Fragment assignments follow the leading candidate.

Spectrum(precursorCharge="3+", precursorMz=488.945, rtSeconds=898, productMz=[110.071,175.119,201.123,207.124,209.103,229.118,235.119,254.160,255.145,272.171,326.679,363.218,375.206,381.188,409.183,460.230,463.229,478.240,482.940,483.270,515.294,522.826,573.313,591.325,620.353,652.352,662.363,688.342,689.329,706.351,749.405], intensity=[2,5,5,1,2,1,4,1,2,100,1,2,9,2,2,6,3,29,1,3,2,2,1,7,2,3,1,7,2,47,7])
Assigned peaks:
y1 175.119
p-NH3³⁺ 483.270
b2 209.103
y8²⁺ 522.826
y10-NH3²⁺ 620.353
immonium H 110.071
p-H2O³⁺ 482.940
Potential peptides:
1. HAPDRRPFLLSR | 90%
Theoretical neutral mass: 1463.8110 Da
Matched intensity: 6%
Bonds covered: 3 of 11
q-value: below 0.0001
Source protein: Alpha-glucosidase (Amuc_1870, B2UN73)
Position in protein: 451-462
Precursor neutral mass: 1463.813 Da

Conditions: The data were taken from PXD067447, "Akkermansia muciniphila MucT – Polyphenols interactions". Sample source (organism): Akkermansia muciniphila ATCC BAA-835. The digest was prepared with trypsin. Spectra were acquired by HCD fragmentation; the instrument was Orbitrap Exploris 480.